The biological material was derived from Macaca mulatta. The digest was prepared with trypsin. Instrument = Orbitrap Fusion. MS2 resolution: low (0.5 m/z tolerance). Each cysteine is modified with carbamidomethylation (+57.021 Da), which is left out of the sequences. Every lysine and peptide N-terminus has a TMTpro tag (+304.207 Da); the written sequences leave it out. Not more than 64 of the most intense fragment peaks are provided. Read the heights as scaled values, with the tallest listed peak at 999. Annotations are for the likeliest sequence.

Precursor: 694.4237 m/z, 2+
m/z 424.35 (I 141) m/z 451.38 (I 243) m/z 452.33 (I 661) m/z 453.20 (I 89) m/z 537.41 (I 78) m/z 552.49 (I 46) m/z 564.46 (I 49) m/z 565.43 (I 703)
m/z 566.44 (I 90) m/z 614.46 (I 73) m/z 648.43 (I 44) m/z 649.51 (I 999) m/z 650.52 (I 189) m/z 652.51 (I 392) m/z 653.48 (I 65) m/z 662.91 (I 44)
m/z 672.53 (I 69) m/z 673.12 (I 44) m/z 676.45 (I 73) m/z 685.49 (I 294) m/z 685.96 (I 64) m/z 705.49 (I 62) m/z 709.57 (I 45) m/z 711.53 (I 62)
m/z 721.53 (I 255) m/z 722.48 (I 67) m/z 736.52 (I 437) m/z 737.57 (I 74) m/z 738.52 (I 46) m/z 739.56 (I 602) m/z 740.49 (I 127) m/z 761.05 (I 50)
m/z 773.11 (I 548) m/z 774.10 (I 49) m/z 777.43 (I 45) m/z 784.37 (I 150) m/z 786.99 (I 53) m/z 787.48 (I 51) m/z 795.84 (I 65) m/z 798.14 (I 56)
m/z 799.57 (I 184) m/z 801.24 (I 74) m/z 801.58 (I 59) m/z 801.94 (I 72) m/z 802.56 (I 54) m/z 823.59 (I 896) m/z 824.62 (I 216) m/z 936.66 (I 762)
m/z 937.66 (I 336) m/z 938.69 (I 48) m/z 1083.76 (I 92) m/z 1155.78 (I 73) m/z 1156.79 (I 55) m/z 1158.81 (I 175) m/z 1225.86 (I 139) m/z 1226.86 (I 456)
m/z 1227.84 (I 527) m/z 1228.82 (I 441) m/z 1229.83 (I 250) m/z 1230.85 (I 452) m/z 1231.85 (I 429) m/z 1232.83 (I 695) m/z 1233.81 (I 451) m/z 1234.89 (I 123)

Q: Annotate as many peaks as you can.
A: 451.38 y1, 552.49 y2, 649.51 y3, 736.52 y4, 823.59 y5, 936.66 y6, 452.33 b1, 565.43 b2, 652.51 b3, 739.56 b4, 721.53 b4-H2O, 424.35 a1, 537.41 a2, 711.53 a4, 685.49 precursor-H2O 2+, 453.20 b1 isotope, 566.44 b2 isotope, 650.52 y3 isotope, 653.48 b3 isotope, 722.48 b4-H2O isotope, 737.57 y4 isotope, 740.49 b4 isotope, 824.62 y5 isotope

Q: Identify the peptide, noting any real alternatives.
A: FISSPTK [secure, 99%]

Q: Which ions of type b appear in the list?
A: b1, b2, b3 and b4.